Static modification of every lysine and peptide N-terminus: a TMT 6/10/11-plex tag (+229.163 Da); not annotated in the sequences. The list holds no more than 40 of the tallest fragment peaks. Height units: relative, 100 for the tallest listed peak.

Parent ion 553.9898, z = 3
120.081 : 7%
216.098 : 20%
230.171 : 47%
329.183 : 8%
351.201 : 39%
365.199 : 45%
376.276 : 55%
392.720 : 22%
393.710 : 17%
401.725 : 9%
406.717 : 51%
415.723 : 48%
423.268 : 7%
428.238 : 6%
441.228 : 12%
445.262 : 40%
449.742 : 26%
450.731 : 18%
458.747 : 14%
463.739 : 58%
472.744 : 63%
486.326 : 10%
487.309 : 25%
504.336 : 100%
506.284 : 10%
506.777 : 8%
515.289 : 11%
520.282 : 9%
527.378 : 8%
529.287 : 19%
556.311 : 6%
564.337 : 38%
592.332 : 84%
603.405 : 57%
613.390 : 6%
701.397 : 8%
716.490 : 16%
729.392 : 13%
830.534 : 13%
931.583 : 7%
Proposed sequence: TNFHTNLVQK, 99%
Mods: only the fixed ones
Monoisotopic mass: 1658.9510 Da
Matched intensity: 80%
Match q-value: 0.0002
Taxon: Drosophila melanogaster
Peaks accounted for: 120.08 [imm F]; 216.10 [int(TN)]; 230.17 [intact tag]; 329.18 [int(TNL)]; 365.20 [b4^2+]; 376.28 [y1]; 406.72 [b5-H2O^2+]; 415.72 [b5^2+]; 428.24 [b2-NH3]; 445.26 [b2]; 463.74 [b6-H2O^2+]; 472.74 [b6^2+]; 486.33 [y2-H2O]; 487.31 [y2-NH3]; 504.34 [y2]; 520.28 [b7-H2O^2+]; 529.29 [b7^2+]; 564.34 [a3]; 592.33 [b3]; 603.41 [y3]; 701.40 [a4]; 716.49 [y4]; 729.39 [b4]; 830.53 [y5]; 931.58 [y6]

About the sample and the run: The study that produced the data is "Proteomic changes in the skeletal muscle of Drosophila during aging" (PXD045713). The sample under study is from Drosophila melanogaster. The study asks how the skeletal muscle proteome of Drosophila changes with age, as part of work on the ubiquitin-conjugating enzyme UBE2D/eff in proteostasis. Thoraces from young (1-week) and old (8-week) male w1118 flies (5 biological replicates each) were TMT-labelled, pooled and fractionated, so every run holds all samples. Experimental condition: run type: fraction series; strain: w1118; material: thorax (skeletal muscle), male; mixed conditions: age 1 week and 8 weeks; fraction: 2. Digestion was done with trypsin. The peptide ions were fragmented by HCD; the mass spectrometer was Orbitrap Fusion.